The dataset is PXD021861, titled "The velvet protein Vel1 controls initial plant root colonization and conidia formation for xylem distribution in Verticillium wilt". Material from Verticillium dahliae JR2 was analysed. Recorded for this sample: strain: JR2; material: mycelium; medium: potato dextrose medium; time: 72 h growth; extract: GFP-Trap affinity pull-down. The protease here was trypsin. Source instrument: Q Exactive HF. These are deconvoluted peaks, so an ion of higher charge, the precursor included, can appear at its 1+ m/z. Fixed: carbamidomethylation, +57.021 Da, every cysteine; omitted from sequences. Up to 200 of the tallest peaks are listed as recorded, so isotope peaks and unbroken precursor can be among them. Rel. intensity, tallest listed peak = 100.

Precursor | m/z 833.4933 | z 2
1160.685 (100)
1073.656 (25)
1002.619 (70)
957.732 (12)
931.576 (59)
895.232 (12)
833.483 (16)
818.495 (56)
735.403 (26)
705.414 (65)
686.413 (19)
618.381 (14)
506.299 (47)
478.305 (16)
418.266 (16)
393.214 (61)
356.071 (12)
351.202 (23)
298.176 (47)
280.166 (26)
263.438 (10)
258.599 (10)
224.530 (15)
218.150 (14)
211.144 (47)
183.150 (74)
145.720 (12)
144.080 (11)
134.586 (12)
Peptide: [Gln->pyro-Glu]-QALPLSAALLSSLTVAK (confidence 0.98)
PTMs: cyclisation to pyroglutamate on the N-terminus
Error: +0.5 ppm
Measured neutral mass: 1664.972 Da
Order taken from the database: Q1-P4, S12-L13, T14-V15, A16-K17
Fragment annotation:
m/z 183.15: internal-LP-CO
m/z 211.14: internal-LP
m/z 218.15: y2
m/z 280.17: internal-PLS-H2O
m/z 298.18: internal-PLS
m/z 393.21: b4
m/z 418.27: y4
m/z 478.31: a5
m/z 506.30: b5
m/z 618.38: y6
m/z 705.41: y7
m/z 735.40: b8
m/z 818.50: y8
m/z 931.58: y9
m/z 1002.62: y10
m/z 1073.66: y11
m/z 1160.69: y12